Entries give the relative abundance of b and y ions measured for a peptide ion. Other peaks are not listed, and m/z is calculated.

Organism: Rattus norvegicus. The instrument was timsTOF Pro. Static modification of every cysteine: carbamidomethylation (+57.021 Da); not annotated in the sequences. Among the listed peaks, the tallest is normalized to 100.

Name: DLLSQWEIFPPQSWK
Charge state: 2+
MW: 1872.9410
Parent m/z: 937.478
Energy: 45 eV
Mass	Abund [%]	Ion
342.202	97.9	b3
420.224	76.4	y3
557.293	73.1	b5
645.336	45.2	y5
742.388	100.0	y6
743.372	41.9	b6
889.457	87.1	y7
985.499	64.5	b8
1002.541	33.3	y8
1132.567	48.4	b9
1317.663	43.0	y10
END

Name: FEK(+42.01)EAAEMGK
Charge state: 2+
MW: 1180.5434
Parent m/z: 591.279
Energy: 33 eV
Mass	Abund [%]	Ion
204.134	43.4	y2
277.118	48.0	b2
335.175	37.1	y3
447.224	40.6	b3
464.217	34.3	y4
535.254	46.9	y5
576.266	54.3	b4
606.292	62.8	y6
647.304	72.0	b5
718.341	36.0	b6
735.334	100.0	y7
847.383	41.7	b7
905.440	80.6	y8
1034.482	5.7	y9
END

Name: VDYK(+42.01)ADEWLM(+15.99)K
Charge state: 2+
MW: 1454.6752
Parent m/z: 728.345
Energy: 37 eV
Mass	Abund [%]	Ion
294.148	43.0	y2
378.166	33.3	b3
407.232	10.0	y3
548.271	32.9	b4
593.312	52.6	y4
619.309	28.5	b5
722.354	23.3	y5
734.336	16.1	b6
837.381	33.7	y6
863.378	22.5	b7
908.418	100.0	y7
1049.457	23.3	b8
1078.524	14.5	y8
1162.542	12.0	b9
1241.587	32.5	y9
1356.614	23.7	y10
END